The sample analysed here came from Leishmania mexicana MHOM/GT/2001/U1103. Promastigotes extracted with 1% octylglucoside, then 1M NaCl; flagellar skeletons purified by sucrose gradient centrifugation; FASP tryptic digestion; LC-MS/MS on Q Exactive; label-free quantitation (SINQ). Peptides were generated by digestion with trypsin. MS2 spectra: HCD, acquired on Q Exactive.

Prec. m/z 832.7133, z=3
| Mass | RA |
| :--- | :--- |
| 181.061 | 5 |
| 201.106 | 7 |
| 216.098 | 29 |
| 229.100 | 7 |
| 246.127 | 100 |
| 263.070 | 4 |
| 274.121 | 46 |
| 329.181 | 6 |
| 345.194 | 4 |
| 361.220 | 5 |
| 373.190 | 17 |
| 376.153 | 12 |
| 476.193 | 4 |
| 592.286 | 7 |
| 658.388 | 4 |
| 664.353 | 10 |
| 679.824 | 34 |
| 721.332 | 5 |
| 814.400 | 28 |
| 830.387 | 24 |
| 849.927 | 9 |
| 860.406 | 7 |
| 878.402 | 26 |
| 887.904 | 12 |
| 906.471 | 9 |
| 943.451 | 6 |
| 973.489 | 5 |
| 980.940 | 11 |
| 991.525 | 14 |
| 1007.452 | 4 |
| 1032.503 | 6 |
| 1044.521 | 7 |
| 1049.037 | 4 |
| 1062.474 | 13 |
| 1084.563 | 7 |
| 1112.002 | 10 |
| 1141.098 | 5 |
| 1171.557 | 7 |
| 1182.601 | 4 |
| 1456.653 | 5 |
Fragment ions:
592.29	y5
721.33	y6
679.82	y11^2+
830.39	y14^2+
887.90	y15^2+
980.94	y16^2+
1062.47	y17^2+
1112.00	y18^2+
274.12	b2
373.19	b3
476.19	y4-NH3
860.41	y7-NH3
973.49	y8-NH3
1044.52	y9-NH3
1456.65	y12-NH3
246.13	a2
345.19	a3
Call: C(+57.02)IVYWDSVDC(+57.02)HAIREVC(+57.02)GTR
Confidence: 90%
Runners-up: none in contention
PTMs: carbamidomethylation on C1, carbamidomethylation on C10 and carbamidomethylation on C17
Calculated mass: 2495.1144 Da
Backbone bonds with an ion: 8 of 19
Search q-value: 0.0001
Species: Leishmania mexicana
Neutral mass: 2495.118 Da